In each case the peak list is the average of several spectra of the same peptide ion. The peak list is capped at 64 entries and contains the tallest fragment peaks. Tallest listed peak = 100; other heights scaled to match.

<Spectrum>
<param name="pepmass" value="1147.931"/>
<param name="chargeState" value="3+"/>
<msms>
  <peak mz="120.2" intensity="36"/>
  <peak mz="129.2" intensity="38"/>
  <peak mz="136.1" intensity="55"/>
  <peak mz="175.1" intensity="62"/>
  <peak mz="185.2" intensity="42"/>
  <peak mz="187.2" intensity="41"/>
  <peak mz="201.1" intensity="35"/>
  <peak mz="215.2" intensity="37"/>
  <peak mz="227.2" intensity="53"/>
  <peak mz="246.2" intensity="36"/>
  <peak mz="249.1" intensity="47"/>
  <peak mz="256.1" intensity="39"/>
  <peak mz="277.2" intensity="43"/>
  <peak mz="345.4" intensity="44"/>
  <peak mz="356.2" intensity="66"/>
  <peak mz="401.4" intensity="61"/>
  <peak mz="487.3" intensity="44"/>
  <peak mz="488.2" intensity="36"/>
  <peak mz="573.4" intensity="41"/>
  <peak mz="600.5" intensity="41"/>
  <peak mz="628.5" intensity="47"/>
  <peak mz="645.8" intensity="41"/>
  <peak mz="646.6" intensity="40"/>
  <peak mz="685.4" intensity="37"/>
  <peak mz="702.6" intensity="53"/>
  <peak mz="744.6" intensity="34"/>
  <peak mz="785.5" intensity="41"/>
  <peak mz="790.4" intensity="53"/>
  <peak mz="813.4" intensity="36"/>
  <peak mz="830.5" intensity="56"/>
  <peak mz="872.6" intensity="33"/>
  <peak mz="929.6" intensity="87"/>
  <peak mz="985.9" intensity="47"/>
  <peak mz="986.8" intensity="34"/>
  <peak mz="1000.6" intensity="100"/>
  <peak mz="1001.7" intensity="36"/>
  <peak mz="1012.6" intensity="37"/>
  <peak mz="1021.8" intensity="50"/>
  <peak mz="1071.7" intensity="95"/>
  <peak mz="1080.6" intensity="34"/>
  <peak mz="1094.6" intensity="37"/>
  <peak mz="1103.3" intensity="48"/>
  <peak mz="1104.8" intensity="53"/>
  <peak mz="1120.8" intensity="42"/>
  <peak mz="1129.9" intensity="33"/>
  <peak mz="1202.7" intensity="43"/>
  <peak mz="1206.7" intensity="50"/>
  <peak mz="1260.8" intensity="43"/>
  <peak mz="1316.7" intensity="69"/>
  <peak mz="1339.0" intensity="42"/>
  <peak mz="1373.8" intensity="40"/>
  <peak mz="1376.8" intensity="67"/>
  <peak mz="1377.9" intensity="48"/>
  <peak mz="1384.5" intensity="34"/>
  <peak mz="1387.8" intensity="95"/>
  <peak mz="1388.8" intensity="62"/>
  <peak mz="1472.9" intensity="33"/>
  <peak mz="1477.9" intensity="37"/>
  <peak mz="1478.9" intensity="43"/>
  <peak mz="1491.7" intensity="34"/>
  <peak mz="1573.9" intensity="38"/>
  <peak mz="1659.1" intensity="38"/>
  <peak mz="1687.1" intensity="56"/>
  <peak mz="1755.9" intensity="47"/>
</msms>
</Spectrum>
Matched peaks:
y1 +R	175.1
y2 +A	246.2
y3 +V	345.4
y5 +LD	573.4
y6 +E	702.6
y7 +Q	830.5
y8 +V	929.6
y9 +A	1000.6
y10 +A	1071.7
y11 +M	1202.7
y12 +N	1316.7
y13 +A	1387.8
y17	1755.9
y26++	1384.5
b2 +LT	215.2
b11	1260.8
b14 +QGQ	1573.9
b21++	1120.8
a2	187.2
y28++ or b28++	1491.7
F immonium	120.2
y9 isotope	1001.7
Candidate sequences:
  LTVFDVSDNRLQGQLPSAIANMAAVQELDVAR 0.99
Molecular formula: C148H245N43O49S
Calculated monoisotopic mass: 3440.7722 Da
Intensity explained: 39%

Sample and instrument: In terms of species, the sample is from Zea mays. Peptides were fragmented with HCD. Expect fragment mass errors of up to 0.5 m/z.